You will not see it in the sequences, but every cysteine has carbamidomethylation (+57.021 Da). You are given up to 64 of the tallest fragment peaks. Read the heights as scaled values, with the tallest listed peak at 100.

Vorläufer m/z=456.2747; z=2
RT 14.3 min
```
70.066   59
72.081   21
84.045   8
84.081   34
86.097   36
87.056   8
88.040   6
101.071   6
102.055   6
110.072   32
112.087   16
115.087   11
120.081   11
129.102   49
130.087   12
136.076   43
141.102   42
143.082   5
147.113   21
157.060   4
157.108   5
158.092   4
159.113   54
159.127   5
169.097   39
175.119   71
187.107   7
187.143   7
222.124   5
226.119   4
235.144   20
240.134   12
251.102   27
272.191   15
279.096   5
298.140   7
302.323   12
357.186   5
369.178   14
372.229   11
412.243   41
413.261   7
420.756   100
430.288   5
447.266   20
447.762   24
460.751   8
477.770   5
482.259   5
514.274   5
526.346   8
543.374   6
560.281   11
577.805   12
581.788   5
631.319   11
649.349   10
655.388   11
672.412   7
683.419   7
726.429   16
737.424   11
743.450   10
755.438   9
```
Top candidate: APAEIVRR (almost certain)
Modifications: none | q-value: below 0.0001 | Protein: LSU ribosomal protein L13P/L13a (QR46_1349, A0A132NX02) | Order not fixed by the main ion series: V6-R7
Peak labels: 420.756 y7++, 175.119 y1, 70.066 P immonium, 141.102 a2, 412.243 y7-NH3++, 169.097 b2, 86.097 L/I immonium, 447.762 parent-NH3++, 72.081 V immonium, 447.266 parent-H2O++, 112.087 R-NH3 immonium, 726.429 y6-NH3, 272.191 y4++, 369.178 b4, 240.134 b3, 737.424 b7, 372.229 y6++, 655.388 y5-NH3, 743.450 y6, 84.045 E-H2O immonium, 526.346 y4-NH3, 672.412 y5, 298.140 int. PAE, 413.261 y3-NH3, 543.374 y4, 102.055 E immonium, 430.288 y3, 222.124 b3-H2O, 157.108 y1-H2O, 482.259 b5, 158.092 y1-NH3

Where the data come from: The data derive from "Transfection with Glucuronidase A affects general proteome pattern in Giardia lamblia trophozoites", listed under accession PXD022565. Source species: Giardia duodenalis assemblage B. Sample details: strain: WBC6; material: trophozoites; genotype: wild type (untransfected); medium: modified TYI-S-33. The proteins were cleaved with trypsin. Mass spectrometer Q Exactive HF, fragmentation HCD.